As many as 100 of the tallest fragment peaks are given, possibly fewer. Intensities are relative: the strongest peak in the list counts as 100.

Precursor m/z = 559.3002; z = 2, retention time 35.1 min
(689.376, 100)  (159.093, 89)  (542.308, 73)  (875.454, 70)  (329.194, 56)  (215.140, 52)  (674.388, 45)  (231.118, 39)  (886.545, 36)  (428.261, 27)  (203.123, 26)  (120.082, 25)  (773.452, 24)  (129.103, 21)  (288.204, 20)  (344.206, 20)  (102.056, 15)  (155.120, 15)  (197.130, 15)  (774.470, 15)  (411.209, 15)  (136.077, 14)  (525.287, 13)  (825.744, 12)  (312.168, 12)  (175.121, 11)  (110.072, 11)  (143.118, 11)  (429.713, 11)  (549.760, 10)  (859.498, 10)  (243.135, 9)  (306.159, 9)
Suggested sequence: ELWFNVPGR (0.99)
Mods: none; Molecular formula: C53H76N14O13; Monoisotopic mass: 1116.5716 Da; Precursor mass error: +12.7 ppm; Intensity explained: 64%; Cleavages seen: 6 of 8; Protein: Secondary thiamine-phosphate synthase enzyme (C3Y92_12120, A0A4P6HMR6); Residues: 7-15; Observed mass: 1116.586 Da
Explained peaks:
ion	m/z
a1	102.056
immonium F	120.082
immonium W	159.093
y1	175.121
internal-VP	197.130
a2	215.140
b2	243.135
y3-NH3	312.168
y3	329.194
b3-H2O	411.209
y4	428.261
y7-NH3++	429.713
y5-NH3	525.287
y5	542.308
y6	689.376
y7	875.454

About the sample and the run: Conditions of this sample: material: cells; genotype: wild type; treatment: electron donor: methanol; dose: 20 mM; medium: sulfate basal medium with cobalt and vitamin B12; time: mid-exponential phase. Protein digestion was performed with trypsin. Instrument = Orbitrap Exploris 480; fragmentation = HCD.